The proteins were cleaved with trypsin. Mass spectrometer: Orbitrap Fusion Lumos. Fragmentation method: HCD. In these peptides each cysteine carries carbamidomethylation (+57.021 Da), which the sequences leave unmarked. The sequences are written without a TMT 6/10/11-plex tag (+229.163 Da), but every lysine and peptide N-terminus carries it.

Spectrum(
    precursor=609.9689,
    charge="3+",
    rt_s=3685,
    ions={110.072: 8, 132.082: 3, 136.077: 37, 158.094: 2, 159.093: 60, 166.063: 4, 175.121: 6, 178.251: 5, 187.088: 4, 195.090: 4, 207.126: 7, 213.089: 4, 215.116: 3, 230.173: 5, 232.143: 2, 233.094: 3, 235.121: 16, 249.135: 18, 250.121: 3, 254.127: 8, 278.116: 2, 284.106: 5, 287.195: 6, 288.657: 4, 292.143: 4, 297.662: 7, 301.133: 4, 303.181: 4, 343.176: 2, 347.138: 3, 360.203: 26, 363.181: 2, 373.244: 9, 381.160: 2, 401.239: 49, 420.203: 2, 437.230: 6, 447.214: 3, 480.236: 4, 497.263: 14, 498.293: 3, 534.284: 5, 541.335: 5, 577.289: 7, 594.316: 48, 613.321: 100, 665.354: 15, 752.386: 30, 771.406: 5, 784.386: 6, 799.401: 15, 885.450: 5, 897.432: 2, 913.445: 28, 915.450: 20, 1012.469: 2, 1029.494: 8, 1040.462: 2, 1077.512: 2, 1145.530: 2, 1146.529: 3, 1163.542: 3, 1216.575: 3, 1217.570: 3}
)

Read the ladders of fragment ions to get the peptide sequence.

For precursor m/z 609.9689 and charge 3+: neutral mass 1826.885 Da.

Start at 19.018 (water plus a proton) and follow the y series from the C-terminus:
y1 175.121: +156.103 = R
y2 232.143: +57.022 = G
y3 303.181: +71.038 = A
y4 360.203: +57.022 = G
y5 497.263: +137.060 = H
y6 594.316: +97.053 = P
y7 665.354: +71.038 = A
y8 752.386: +87.032 = S
y9 915.450: +163.064 = Y
y10 1029.494: +114.044 = N
From: last y ion; to: whole peptide (MH+); difference: 798.40 = a stretch of undetermined residues

b series, read from the N-terminus, starting from a proton (1.007):
b1 287.195: +286.188 = G with the terminal +229.16
b2 401.239: +114.044 = N
b3 498.293: +97.054 = P
b4 613.321: +115.028 = D
b5 799.401: +186.080 = W
b6 913.445: +114.044 = N
b8 1163.542: +250.097 = a gap that fits S + Y (order open)

GNPDWNYSAPHGAGR, calculated mass 1826.865 Da, is the peptide that was matched.

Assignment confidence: very strong, 99%
Annotated peaks: b4+ 613.321; imm(W) 159.093; b2+ 401.239; y6+ 594.316; imm(Y) 136.077; y8+ 752.386; b6+ 913.445; y4+ 360.203; y9+ 915.450; y5++ 249.135; int(PH) 235.121; b5+ 799.401; y7+ 665.354; y5+ 497.263; a2+ 373.244; imm(H) 110.072; y10+ 1029.494; y6++ 297.662; int(PH-CO) 207.126; y6-NH3+ 577.289; y1+ 175.121; b1+ 287.195; whole tag 230.173; a6+ 885.450; a5+ 771.406; int(PD) 213.089; int(WN) 301.133; int(PHG) 292.143; y5-NH3+ 480.236; y3+ 303.181; int(HG) 195.090; int(NY-CO) 250.121; b3+ 498.293; b9-H2O+ isotope 1217.570; b9-H2O+ 1216.575; b8+ 1163.542; y2-NH3+ 215.116; b8-H2O+ isotope 1146.529; int(PHGAG) 420.203; int(APHG) 363.181; y1-NH3+ 158.094; y2+ 232.143; y4-NH3+ 343.176; y10-NH3+ 1012.469; int(NY) 278.116; b8-H2O+ 1145.530